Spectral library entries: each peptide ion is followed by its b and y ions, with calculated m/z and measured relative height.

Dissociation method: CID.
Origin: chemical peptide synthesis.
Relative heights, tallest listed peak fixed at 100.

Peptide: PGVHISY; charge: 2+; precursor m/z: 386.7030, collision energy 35
155.081 3 b2+
182.081 41 y1+
252.650 12 b5++
254.150 3 b3+
269.113 81 y2+
296.166 100 b6++
391.209 22 b4+
504.293 67 b5+
519.256 2 y4+
591.325 36 b6+
618.325 3 y5+
675.346 9 y6+

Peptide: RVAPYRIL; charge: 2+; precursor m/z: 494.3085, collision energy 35
212.637 1 b4++
245.186 15 y2+
256.177 3 b2+
327.214 20 b3+
331.205 2 y5++
366.724 1 y6++
372.219 100 b6++
401.287 4 y3+
416.258 2 y7++
424.267 5 b4+
428.761 12 b7++
564.350 1 y4+
587.330 14 b5+
661.403 16 y5+
732.440 25 y6+
743.431 5 b6+
831.509 29 y7+

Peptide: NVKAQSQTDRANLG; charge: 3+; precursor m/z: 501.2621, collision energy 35
189.123 5 y2+
214.119 9 b2+
303.166 1 y3+
314.674 2 b6++
323.169 2 y6++
373.693 3 y7++
374.203 2 y4+
378.704 11 b7++
413.251 1 b4+
429.227 9 b8++
437.723 2 y8++
481.239 4 y9++
486.741 2 b9++
530.305 1 y5+
541.309 4 b5+
564.791 4 b10++
580.786 1 y11++
600.310 5 b11++
628.341 8 b6+
644.834 29 y12++
645.331 33 y6+
657.331 100 b12++
694.368 3 y13++
713.873 14 b13++
746.379 15 y7+
756.400 2 b7+

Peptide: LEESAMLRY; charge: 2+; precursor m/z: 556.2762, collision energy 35
182.081 18 y1+
243.134 51 b2+
327.176 1 y5++
338.182 34 y2+
370.692 5 y6++
372.177 19 b3+
435.213 7 y7++
451.266 39 y3+
459.209 11 b4+
465.739 86 b8++
499.734 4 y8++
530.246 24 b5+
582.307 54 y4+
653.344 21 y5+
661.286 12 b6+
740.376 41 y6+
774.370 11 b7+
869.419 100 y7+
930.471 36 b8+
998.461 5 y8+

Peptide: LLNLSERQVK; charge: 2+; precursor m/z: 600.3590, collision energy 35
227.175 15 b2+
246.181 7 y2+
341.218 35 b3+
373.711 6 y6++
374.240 3 y3+
413.743 1 b7++
430.253 8 y7++
454.302 10 b4+
477.772 11 b8++
487.275 100 y8++
527.306 7 b9++
530.341 40 y4+
541.334 3 b5+
543.817 38 y9++
659.383 16 y5+
670.377 5 b6+
746.416 68 y6+
826.478 11 b7+
859.500 21 y7+
954.537 23 b8+
973.543 40 y8+
1053.605 49 b9+
1086.627 2 y9+

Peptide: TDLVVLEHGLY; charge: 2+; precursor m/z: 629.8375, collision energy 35
182.081 12 y1+
217.082 5 b2+
295.165 2 y2+
330.166 20 b3+
352.187 2 y3+
415.724 1 y7++
429.234 23 b4+
482.759 11 b9++
489.246 9 y4+
521.800 5 y9++
528.303 18 b5+
539.301 34 b10++
618.288 15 y5+
641.387 5 b6+
731.372 32 y6+
770.429 4 b7+
830.441 51 y7+
907.488 5 b8+
929.509 16 y8+
964.510 20 b9+
1042.593 9 y9+
1077.594 100 b10+

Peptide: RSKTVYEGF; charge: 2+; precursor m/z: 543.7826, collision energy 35
166.086 19 y1+
223.108 19 y2+
244.140 4 b2+
352.150 12 y3+
368.211 7 b6++
372.235 16 b3+
432.732 68 b7++
461.243 49 b8++
473.283 10 b4+
515.214 19 y4+
572.352 75 b5+
614.282 3 y5+
715.330 2 y6+
735.415 100 b6+
843.425 3 y7+
864.457 44 b7+
921.479 11 b8+
930.457 2 y8+

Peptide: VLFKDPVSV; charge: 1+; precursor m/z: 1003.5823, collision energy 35
360.228 4 b3+
401.239 7 y4+
488.323 9 b4+
516.266 5 y5+
603.350 100 b5+
644.361 15 y6+
700.403 4 b6+
791.430 25 y7+
799.471 44 b7+
886.503 43 b8+
904.514 6 y8+

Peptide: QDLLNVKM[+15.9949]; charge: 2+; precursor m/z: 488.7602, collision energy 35
166.053 50 y1+
244.093 12 b2+
294.148 58 y2+
310.675 4 y5++
357.177 21 b3+
367.217 12 y6++
393.217 54 y3+
406.237 4 b7++
424.731 25 y7++
470.261 33 b4+
507.260 100 y4+
620.344 42 y5+
683.372 12 b6+
733.428 25 y6+
811.467 46 b7+

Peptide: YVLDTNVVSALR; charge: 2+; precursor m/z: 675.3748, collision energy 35
263.139 25 b2+
288.203 4 y2+
359.240 9 y3+
376.223 7 b3+
430.253 2 y8++
446.272 39 y4+
491.250 9 b4+
544.309 23 y10++
545.341 56 y5+
592.298 7 b5+
593.843 4 y11++
644.409 12 y6+
706.341 4 b6+
758.452 22 y7+
805.409 16 b7+
859.500 28 y8+
904.477 14 b8+
974.527 49 y9+
991.509 5 b9+
1062.547 3 b10+
1087.611 100 y10+
1175.631 7 b11+

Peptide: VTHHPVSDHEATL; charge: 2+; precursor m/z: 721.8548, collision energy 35
233.150 1 y2+
338.182 14 b3+
433.229 2 y4+
437.214 2 b8++
475.241 40 b4+
505.744 16 b9++
553.267 8 y10++
570.288 91 y5+
572.294 4 b5+
605.784 88 b11++
621.797 46 y11++
656.307 71 b12++
671.362 14 b6+
672.321 21 y12++
685.315 7 y6+
758.394 3 b7+
772.347 14 y7+
871.416 3 y8+
873.421 30 b8+
968.468 100 y9+
1010.480 18 b9+
1105.527 30 y10+
1139.523 5 b10+
1210.560 3 b11+
1242.586 2 y11+

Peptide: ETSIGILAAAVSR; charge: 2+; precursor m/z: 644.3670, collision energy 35
231.098 2 b2+
262.151 18 y2+
318.130 2 b3+
344.211 2 y7++
361.219 24 y3+
429.264 1 y9++
431.214 6 b4+
432.257 48 y4+
485.806 4 y10++
488.235 5 b5+
503.294 56 y5+
529.322 7 y11++
574.331 67 y6+
579.846 3 y12++
601.319 15 b6+
687.415 100 y7+
714.403 13 b7+
785.440 14 b8+
800.499 18 y8+
856.477 16 b9+
857.520 79 y9+
927.515 11 b10+
970.604 8 y10+
1026.583 11 b11+
1057.636 8 y11+
1113.615 7 b12+